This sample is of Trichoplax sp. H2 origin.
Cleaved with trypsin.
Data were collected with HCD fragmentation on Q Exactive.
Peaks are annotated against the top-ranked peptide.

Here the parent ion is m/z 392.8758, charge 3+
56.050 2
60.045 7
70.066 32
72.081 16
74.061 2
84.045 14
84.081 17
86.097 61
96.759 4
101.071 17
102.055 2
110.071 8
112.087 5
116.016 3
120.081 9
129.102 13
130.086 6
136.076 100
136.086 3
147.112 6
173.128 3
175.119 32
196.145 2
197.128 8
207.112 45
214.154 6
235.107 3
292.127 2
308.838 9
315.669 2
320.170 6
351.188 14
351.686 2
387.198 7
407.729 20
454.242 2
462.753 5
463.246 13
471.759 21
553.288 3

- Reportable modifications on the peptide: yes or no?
  No reportable modification.

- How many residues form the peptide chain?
  10 residues long.

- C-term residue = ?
  R, that is, arginine.

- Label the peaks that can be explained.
  60.05,immonium S
70.07,immonium P
84.05,immonium Q-17
86.10,immonium L/I
101.07,immonium Q
112.09,immonium R-17
136.08,immonium Y
175.12,y1
207.11,a2
235.11,b2
292.13,internal YQ
315.67,y5^2+
351.19,y6^2+
387.20,y3
407.73,y7^2+
462.75,y8-18^2+
463.25,y8-17^2+
471.76,y8^2+
553.29,y9^2+

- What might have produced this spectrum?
  AYQLASRPDR
Probability correct: 0.99
Other candidates: -

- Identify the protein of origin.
  Protein phosphatase (TRIADDRAFT_54668, B3RSN4, Trichoplax adhaerens), residues 251 to 260.

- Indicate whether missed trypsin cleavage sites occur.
  Count: 0.

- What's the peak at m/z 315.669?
  m/z 315.669 = y5^2+; the last 5 residues (SRPDR), charge 2+.